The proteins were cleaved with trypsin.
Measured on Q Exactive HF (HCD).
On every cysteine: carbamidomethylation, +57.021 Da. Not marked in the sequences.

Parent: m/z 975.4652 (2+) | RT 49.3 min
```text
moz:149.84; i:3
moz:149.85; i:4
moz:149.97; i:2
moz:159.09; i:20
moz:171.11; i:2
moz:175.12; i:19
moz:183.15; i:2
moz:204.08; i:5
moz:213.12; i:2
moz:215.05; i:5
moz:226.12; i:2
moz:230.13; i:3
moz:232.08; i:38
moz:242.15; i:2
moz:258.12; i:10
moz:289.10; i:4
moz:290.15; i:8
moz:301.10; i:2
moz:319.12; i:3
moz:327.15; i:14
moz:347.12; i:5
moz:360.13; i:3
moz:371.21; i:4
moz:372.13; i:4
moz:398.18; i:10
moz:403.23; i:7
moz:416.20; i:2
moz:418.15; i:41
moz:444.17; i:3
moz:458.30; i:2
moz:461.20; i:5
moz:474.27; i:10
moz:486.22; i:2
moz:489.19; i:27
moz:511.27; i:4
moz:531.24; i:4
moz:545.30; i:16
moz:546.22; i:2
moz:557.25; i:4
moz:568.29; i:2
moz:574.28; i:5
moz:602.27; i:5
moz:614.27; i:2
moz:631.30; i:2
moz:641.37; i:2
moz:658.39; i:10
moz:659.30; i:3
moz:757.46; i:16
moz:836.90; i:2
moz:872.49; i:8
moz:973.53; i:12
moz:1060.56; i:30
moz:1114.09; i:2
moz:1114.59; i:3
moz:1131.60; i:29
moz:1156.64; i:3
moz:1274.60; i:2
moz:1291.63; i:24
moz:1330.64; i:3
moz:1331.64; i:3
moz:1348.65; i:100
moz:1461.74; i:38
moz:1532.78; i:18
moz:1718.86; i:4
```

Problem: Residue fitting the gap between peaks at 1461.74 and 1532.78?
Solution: The observed gap, 71.04, agrees with the residue mass of alanine (A), 71.04.

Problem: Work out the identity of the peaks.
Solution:
1348.65: y13
418.15: b3
1461.74: y14
232.08: b2
1060.56: y10
1131.60: y11
489.19: b4
1291.63: y12
159.09: imm W
175.12: y1
1532.78: y15
545.30: y5
757.46: y7
973.53: y9
258.12: int WA
474.27: y4
658.39: y6
872.49: y8
290.15: y2
403.23: y3
602.27: b5
574.28: a5
461.20: a4
204.08: a2
347.12: int CW
1718.86: y16
371.21: int WAL
289.10: int GCA
531.24: int CWAL
319.12: int CW-CO
1331.64: y13-NH3
1330.64: y13-H2O
659.30: b6
230.13: int WA-CO
631.30: a6
1274.60: y12-NH3
242.15: int ALG
171.11: int LG

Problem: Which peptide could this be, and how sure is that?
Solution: ACWALGCASTDVIAAIDR
Match confidence: very high, 99%

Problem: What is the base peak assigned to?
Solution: m/z 1348.65 is y13: the last 13 residues (GCASTDVIAAIDR), charge 1+.

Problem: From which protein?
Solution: Subtilisin-like protease SBT1.1 (SBTI1.1, Q84WS0), residues 265 to 282 (not unique: other genes encoding it, 2).

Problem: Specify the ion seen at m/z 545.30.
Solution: The peak at m/z 545.30 belongs to y5, i.e. the last 5 residues (AAIDR), charge 1+.

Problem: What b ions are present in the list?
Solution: b2, b3, b4, b5 and b6.